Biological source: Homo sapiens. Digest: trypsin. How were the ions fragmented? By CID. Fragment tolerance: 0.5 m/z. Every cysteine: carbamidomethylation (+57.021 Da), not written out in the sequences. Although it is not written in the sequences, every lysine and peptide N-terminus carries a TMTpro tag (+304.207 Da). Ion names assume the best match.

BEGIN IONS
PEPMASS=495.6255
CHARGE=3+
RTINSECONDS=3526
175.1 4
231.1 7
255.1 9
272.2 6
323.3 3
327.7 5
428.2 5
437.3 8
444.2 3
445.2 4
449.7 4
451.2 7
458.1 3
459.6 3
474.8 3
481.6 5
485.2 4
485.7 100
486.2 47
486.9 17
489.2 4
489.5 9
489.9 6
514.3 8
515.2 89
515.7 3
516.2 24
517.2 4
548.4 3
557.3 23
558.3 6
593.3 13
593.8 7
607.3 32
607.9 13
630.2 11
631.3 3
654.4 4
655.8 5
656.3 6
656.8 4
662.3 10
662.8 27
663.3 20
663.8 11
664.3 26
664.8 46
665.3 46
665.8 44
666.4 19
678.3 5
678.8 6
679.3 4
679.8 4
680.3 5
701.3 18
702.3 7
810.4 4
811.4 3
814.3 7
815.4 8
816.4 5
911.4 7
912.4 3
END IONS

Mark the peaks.
m/z 175.1: y1 +R
m/z 272.2: y2 +P
m/z 458.1: y3 +W
m/z 515.2: y4 +G
m/z 630.2: y5 +D
m/z 701.3: y6 +A
m/z 814.3: y7 +L
m/z 911.4: y8 +P
m/z 428.2: b5^2
m/z 485.7: b6^2 +D
m/z 514.3: b7^2 +G
m/z 607.3: b8^2 +W
m/z 655.8: b9^2 +P
m/z 255.1: y2-17
m/z 557.3: b2-17
m/z 654.4: b3-17
m/z 558.3: b2-17 iso1
m/z 631.3: y5 iso1
m/z 702.3: y6 iso1
m/z 912.4: y8 iso1

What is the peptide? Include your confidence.
1) RLPLADGWPR - high, 99%

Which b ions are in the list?
b5, b6, b7, b8 and b9.

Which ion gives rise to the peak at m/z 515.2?
m/z 515.2 is due to y4, that is, the last 4 residues (GWPR), charge 1+.